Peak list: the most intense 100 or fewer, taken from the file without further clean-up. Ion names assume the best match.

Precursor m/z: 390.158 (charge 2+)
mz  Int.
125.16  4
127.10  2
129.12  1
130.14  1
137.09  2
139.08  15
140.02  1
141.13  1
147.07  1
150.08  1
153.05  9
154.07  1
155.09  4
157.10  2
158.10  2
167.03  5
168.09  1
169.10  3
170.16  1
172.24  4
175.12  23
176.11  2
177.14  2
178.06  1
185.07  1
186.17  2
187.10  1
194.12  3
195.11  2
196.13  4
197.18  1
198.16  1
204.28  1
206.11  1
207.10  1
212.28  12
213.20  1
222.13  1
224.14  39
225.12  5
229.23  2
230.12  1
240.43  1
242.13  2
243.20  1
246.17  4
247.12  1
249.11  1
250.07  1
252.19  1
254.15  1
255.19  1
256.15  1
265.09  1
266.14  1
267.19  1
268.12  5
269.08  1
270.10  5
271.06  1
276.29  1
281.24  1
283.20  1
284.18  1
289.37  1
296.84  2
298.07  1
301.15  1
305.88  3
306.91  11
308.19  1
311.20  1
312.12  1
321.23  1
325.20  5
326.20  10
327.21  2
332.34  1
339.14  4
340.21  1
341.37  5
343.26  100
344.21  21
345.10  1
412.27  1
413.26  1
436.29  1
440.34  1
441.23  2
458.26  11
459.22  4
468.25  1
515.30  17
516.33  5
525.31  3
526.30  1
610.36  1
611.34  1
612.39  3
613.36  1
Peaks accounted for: 175.12 [y1+ +R] | 246.17 [y2+ +A] | 343.26 [y3+ +P] | 458.26 [y4+ +D] | 515.30 [y5+ +G] | 612.39 [y6+ +P] | 306.91 [y6++] | 158.10 [y1-NH3+] | 325.20 [y3-H2O+] | 326.20 [y3-NH3+] | 167.03 [b2-H3PO4+] | 224.14 [b3-H3PO4+] | 339.14 [b4-H3PO4+] | 459.22 [y4+ iso1] | 516.33 [y5+ iso1]
Assignment: S[Phospho]PGDPAR
Conf.: confident
Molecular formula: C28H47N10O14P | Cleavages seen: 6 of 6 | Source protein: Tubulin polymerization-promoting protein (Tppp, Q7TQD2) | Measured neutral mass: 778.301 Da | Stretches of unproven order: none

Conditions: This sample is of Mus musculus origin. These spectra were measured on Orbitrap Fusion Lumos. Fragment m/z values are accurate only to about 0.5.